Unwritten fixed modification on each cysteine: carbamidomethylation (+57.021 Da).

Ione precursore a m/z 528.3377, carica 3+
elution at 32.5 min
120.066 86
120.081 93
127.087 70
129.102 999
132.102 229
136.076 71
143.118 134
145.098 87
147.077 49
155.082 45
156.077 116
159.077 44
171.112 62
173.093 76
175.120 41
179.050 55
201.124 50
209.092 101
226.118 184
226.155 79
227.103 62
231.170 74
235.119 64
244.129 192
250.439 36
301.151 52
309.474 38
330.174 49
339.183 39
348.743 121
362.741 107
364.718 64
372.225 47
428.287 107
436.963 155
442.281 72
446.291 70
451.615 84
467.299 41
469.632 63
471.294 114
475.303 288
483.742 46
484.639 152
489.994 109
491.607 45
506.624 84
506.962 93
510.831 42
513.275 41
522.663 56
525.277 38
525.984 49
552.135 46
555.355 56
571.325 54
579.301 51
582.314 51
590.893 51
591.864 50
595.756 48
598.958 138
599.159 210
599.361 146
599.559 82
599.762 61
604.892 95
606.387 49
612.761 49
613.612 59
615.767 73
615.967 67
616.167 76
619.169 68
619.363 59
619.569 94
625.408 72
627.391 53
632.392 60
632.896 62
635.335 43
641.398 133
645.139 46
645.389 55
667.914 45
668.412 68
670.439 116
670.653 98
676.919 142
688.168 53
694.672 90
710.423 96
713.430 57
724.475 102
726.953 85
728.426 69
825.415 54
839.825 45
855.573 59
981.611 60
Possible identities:
#1 DKKVKEPKTKVAVL 0.90
Precursor error: +6.0 ppm
Matched intensity: 25%
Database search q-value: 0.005
From protein: Protein 4.1 homolog isoform X1 (LOC113494423, A0A7E5VJS5)
Residues: 485-498
Organism: Trichoplusia ni
Order not shown by the fragments: K5-E6, P7-K10
Labelled peaks:
  132.102 y1+
  226.118 b2-H2O+
  227.103 b2-NH3+
  231.170 y2+
  244.129 b2+
  364.718 b6++
  372.225 b3+
  428.287 y8++
  471.294 b4+
  489.994 y13+++
  522.663 parent-NH3+++
  591.864 b10++
  606.387 y11++
  625.408 internal-PKTKVA
  632.392 b11-H2O++
  632.896 b11-H2O++ M+1
  641.398 b11++
  667.914 b12-H2O++
  668.412 b12-NH3++
  670.439 y12++
  676.919 b12++
  710.423 b6-H2O+
  728.426 b6+
  855.573 y8+

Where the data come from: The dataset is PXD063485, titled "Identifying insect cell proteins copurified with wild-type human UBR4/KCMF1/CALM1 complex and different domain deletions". Biological source: Trichoplusia ni. Conditions of this sample: strain: High Five cells; material: purified recombinant human UBR4/KCMF1/CALM1 complex with copurified insect proteins; extract: HisTrap affinity and size-exclusion purification. Proteins were digested with Asp-N. Fragmentation: HCD; instrument: Orbitrap Exploris 480.